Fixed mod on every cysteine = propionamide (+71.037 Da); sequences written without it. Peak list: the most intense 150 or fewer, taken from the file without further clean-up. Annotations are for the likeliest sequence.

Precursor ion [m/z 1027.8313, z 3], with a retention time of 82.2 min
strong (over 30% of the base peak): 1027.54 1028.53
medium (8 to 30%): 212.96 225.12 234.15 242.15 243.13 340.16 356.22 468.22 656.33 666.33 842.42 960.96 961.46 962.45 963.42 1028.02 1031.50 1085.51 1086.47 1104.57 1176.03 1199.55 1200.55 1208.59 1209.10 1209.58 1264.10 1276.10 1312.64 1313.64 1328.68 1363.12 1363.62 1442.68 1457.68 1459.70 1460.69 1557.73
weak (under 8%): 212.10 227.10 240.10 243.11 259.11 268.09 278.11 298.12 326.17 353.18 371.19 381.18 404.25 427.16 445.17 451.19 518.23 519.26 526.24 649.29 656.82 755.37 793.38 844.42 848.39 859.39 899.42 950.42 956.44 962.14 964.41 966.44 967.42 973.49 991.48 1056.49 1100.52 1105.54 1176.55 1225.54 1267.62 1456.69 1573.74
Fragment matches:
- 234.15: y2
- 326.17: int. PEV
- 340.16: int. PNQ
- 404.25: y4
- 468.22: int. PNQQ
- 519.26: int. LYNQ
- 649.29: b6-NH3
- 656.33: y6
- 656.82: y11(2+)
- 666.33: b6
- 842.42: y7
- 899.42: y15-NH3(2+)
- 973.49: b9-H2O
- 991.48: b9
- 1085.51: y9
- 1104.57: b10
- 1199.55: y10
- 1200.55: y10+i
- 1208.59: y20(2+)
- 1209.10: y20(2+)+i
- 1264.10: y21-NH3(2+)
- 1267.62: b11
- 1312.64: y11
- 1313.64: y11+i
- 1442.68: y12-NH3
- 1459.70: y12
- 1460.69: y12+i
Assignment: PTPNQQPEVLYNQIFINNEWHDAVSK
Match confidence: 90%
Lower-ranked matches: none
Modified residues: none
Chemical formula: C139H205N37O43
Calculated mass: 3080.4992 Da
Share of listed intensity explained: 35%
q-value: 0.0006
Source protein: Aldehyde dehydrogenase, mitochondrial (ALDH2, P20000)
Position in protein: 29-54
Order not fixed by the main ion series: P1-Q6, P7-V9, N12-I14, N18-E19, H21-D22, A23-V24, S25-K26

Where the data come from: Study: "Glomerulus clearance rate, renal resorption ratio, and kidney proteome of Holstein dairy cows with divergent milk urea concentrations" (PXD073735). organism=Bos taurus. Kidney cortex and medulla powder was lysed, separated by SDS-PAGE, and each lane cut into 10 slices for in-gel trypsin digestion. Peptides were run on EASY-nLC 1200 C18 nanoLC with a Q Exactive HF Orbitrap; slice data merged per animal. The sample: strain: German Holstein; material: kidney cortex and medulla; medium: total mixed ration, 15% crude protein. Digest: trypsin. Data were collected on Q Exactive HF.